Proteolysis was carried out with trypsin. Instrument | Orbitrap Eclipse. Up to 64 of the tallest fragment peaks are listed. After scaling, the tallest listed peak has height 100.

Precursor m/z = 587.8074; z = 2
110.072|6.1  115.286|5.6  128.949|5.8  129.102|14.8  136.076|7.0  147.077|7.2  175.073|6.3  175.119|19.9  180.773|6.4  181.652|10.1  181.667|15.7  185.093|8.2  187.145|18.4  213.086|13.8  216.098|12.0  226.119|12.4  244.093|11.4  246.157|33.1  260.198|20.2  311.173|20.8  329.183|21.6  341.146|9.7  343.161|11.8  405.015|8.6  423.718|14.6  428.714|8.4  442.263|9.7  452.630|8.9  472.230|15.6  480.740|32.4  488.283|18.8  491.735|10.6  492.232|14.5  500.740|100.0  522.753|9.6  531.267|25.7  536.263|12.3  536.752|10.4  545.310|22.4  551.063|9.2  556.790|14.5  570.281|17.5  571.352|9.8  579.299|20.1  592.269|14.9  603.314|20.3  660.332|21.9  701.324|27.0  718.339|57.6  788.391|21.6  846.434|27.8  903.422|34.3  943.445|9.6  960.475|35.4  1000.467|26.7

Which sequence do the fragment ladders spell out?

In neutral form, the 2+ precursor at m/z 587.8074 has a mass of 1173.600 Da.

y series read C-terminus first; origin at water plus a proton (19.018):
y1 175.119: +156.101 = R
y2 246.157: +71.038 = A
y4 488.283: +242.126 = a mass that would fit E + L/I, or K + N
y5 603.314: +115.031 = D
y6 718.339: +115.025 = D
y7 846.434: +128.095 = K
y8 960.475: +114.041 = N
Step from the final y ion to the whole peptide (MH+): 214.13 = a mass that would fit L/I + T

That gives <214.13>NKDD<242.126>AR; these steps do not settle the rest.

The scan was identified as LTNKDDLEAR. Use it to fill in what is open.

LT accounts for the 214.13 gap (calc. 214.132).
LE accounts for the 242.126 gap (calc. 242.127).
The peptide's calculated mass is 1173.599 Da.

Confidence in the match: 0.99
Marked peaks: y_6 = 718.339 | y_8 = 960.475 | y_2 = 246.157 | y_8++ = 480.740 | y_7 = 846.434 | y_9++ = 531.267 | b_3 = 329.183 | b_3-H2O = 311.173 | y_5 = 603.314 | p-NH3++ = 579.299 | y_1 = 175.119 | y_4 = 488.283 | a_2 = 187.145 | y_8-NH3++ = 472.230 | y_7++ = 423.718 | internal TN = 216.098 | y_9-NH3++ = 522.753 | y_8-NH3 = 943.445
Another precursor seems to contribute: SSPDQDEIQR, charge 2, m/z 587.77; its peaks: b_2 = 175.073 | y_4 = 545.310 | y_5 = 660.332 | y_6 = 788.391 | y_7 = 903.422 | y_8 = 1000.467